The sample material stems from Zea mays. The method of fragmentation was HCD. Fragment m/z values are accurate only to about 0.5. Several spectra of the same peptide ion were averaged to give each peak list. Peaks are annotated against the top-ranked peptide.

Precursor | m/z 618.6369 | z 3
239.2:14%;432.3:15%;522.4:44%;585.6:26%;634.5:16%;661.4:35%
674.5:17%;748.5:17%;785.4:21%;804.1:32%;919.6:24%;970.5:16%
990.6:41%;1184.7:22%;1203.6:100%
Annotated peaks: 919.6 (y9), 990.6 (y10), 585.6 (y17³⁺), 1184.7 (y12-H2O), 661.4 (y13-H2O²⁺), 634.5 (b6-H2O)
Top hit: VMVANHPDAGGSHYLASK
Reliability: tentative, 60%
Lower-ranked matches: anything else - tentative, 40%